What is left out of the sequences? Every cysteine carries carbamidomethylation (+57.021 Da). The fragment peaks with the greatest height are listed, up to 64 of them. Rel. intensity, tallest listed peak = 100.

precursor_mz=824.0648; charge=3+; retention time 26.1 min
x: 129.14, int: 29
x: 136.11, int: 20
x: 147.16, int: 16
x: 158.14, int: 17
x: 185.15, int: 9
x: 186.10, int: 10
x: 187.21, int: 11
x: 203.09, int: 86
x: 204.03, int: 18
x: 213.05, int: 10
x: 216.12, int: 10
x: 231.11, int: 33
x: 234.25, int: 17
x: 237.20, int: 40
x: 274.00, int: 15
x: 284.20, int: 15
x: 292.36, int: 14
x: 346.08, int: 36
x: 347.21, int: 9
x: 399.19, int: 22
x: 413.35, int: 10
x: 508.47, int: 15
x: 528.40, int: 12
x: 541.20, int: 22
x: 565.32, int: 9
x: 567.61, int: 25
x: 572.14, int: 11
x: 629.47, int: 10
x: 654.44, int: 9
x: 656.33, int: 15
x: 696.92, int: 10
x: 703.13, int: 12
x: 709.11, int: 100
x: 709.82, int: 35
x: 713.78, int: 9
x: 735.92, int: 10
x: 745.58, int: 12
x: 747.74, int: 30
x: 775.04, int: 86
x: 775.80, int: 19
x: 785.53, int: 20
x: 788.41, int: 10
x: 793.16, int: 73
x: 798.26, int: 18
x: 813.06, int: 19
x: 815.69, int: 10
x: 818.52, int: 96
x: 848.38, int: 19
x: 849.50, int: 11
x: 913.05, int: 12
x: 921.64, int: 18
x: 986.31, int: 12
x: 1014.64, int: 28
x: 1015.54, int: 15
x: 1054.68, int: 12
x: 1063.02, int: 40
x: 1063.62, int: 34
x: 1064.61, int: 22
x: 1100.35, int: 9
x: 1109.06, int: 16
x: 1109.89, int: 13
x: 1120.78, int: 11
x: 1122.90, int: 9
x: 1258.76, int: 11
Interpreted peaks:
y1 147.16
y2 234.25
y9²⁺ 508.47
y10²⁺ 565.32
y11 1258.76
y14²⁺ 793.16
y16²⁺ 921.64
y17²⁺ 986.31
y18²⁺ 1014.64
y19²⁺ 1063.02
y19³⁺ 709.11
y20²⁺ 1120.78
y20³⁺ 747.74
b2 231.11
b3 346.08
y1-H2O 129.14
y2-H2O 216.12
b2-H2O 213.05
a2 203.09
Possible peptides:
#1 MVDPGEEQPTQENPKENTLVSK (99%)
Chemical formula: C103H168N28O40S | Explained intensity: 41% | Bonds covered: 11 of 21 | Source protein: Neuroendocrine convertase 1 (PCSK1, P29120) | Precursor neutral mass: 2469.173 Da | Order not shown by the fragments: M1-V2, E7-Q8, P9-Q11, P14-V20

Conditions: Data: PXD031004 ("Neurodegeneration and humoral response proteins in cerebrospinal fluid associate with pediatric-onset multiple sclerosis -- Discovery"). Sample: Homo sapiens. Recorded for this sample: material: cerebrospinal fluid; time: first demyelinating attack. Proteins were subjected to digestion with trypsin. Measurements were performed with Orbitrap Fusion as the instrument. Fragment tolerance: 0.5 m/z.